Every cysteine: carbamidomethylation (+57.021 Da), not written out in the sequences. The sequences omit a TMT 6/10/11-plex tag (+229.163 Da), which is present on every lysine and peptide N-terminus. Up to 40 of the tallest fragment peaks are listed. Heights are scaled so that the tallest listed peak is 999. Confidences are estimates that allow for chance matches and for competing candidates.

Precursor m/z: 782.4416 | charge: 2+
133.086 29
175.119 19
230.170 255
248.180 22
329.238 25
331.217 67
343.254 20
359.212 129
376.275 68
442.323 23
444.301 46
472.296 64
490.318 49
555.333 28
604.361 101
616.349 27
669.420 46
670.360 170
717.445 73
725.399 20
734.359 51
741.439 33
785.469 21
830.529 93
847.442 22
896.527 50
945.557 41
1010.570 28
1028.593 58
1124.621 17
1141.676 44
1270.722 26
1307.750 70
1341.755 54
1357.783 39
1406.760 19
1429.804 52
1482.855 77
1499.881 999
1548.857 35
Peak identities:
m/z 376.275: y_1 +K
m/z 490.318: y_2 +N
m/z 604.361: y_3 +N
m/z 717.445: y_4 +I
m/z 830.529: y_5 +I
m/z 945.557: y_6 +D
m/z 359.212: b_1 +E
m/z 472.296: b_2 +L
m/z 734.359: b_4 +M[+15.9949]D
m/z 847.442: b_5 +I
m/z 1028.593: y_7-CH4SO
m/z 1141.676: y_8-CH4SO
m/z 555.333: b_3-CH4SO
m/z 670.360: b_4-CH4SO
m/z 896.527: b_6-CH4SO
m/z 1010.570: b_7-CH4SO
m/z 1124.621: b_8-CH4SO
m/z 331.217: a_1
m/z 444.301: a_2
m/z 230.170: tag ion
Candidates, best first:
  ELM[+15.9949]DIINNK: confident, 99%
Chemical formula: C62[13C]8H120N14[15N]2O21S; Monoisotopic mass: 1562.8744 Da; Explained intensity: 47%; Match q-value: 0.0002; Species: Staphylococcus aureus; Precursor neutral mass: 1562.869 Da; Order not fixed by the main ion series: none

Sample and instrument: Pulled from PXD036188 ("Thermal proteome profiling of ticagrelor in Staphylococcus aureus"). The sample is from Staphylococcus aureus. Conditions of this sample: tmt mix: ticagrelor doses and temperatures (2D thermal proteome profiling). Proteolysis was carried out with trypsin. Instrument used: Q Exactive.